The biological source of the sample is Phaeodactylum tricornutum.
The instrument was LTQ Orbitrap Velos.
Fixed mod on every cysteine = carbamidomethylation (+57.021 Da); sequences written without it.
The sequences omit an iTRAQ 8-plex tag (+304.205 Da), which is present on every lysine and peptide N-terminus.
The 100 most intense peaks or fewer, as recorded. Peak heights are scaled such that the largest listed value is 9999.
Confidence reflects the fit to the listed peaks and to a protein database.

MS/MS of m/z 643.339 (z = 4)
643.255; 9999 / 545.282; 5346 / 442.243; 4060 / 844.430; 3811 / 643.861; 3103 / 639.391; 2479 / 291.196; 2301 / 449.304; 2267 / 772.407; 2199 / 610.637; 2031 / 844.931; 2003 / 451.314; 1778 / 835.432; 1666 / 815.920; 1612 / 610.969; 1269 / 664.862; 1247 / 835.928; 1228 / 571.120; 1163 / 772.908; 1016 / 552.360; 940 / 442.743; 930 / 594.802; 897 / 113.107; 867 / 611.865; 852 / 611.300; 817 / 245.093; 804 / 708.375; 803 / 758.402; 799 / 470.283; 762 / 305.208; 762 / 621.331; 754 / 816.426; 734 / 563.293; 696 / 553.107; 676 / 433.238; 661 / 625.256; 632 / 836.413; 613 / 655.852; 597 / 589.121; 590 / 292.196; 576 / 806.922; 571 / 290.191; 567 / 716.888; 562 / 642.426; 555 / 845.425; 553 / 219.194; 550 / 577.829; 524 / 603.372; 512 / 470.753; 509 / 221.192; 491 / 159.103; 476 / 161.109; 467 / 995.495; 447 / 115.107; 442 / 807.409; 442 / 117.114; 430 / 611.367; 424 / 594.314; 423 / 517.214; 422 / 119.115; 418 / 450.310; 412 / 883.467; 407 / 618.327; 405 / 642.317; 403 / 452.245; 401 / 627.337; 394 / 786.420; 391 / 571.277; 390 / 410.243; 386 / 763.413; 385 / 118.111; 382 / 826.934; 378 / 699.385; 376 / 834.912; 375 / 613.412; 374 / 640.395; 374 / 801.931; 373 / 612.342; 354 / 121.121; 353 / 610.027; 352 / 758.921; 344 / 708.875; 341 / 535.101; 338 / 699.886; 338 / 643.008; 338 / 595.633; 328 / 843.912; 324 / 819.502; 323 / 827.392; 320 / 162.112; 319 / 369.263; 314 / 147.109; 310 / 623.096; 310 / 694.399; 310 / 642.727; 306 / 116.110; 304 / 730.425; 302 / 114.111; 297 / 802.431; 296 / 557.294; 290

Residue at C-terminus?
Lysine, symbol K.

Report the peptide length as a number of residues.
Residue count: 16.

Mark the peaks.
y(1) +K: 451.31
y(2) +T: 552.36
y(3) +S: 639.39
y(4) +M(ox): 786.42
y(5) +P: 883.47
y(5)^2+: 442.24
y(6)^2+ +G: 470.75
b(3)^2+ +KSD: 470.28
b(5)^2+ +SQ: 577.83
b(7)^2+ +SS: 664.86
b(8)^2+ +S: 708.38
b(9)^2+ +Q: 772.41
b(10)^2+ +S: 815.92
b(11)^2+ +G: 844.43
y(5)-CH4SO^2+: 410.24
y(5)-H2O^2+: 433.24
b(6)-H2O^2+: 612.34
b(7)-H2O^2+: 655.85
b(10)-H2O^2+: 806.92
b(10)-NH3^2+: 807.41
b(11)-H2O^2+: 835.43
prec-CH4SO^4+: 627.34
PM(ox) internal: 245.09
whole tag: 305.21
tag reporter: 113.11
tag reporter: 114.11
tag reporter: 115.11
tag reporter: 116.11
tag reporter: 117.11
tag reporter: 118.11
tag reporter: 119.12
tag reporter: 121.12
y(5)^2+ isotope: 442.74
y(3) isotope: 640.40
b(8)^2+ isotope: 708.88
b(9)^2+ isotope: 772.91
b(10)^2+ isotope: 816.43
b(11)-H2O^2+ isotope: 835.93
b(11)^2+ isotope: 844.93
b(11)^2+ 2nd isotope: 845.43

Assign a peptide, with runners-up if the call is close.
KSDSQSSSQSGPM(ox)STK, probability 0.95

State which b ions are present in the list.
b3, b5, b7, b8, b9, b10 and b11.

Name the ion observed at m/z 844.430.
The peak at m/z 844.430 comes from b(11)^2+, that is, the first 11 residues (KSDSQSSSQSG), charge 2+.

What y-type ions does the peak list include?
y1, y2, y3, y4, y5 and y6.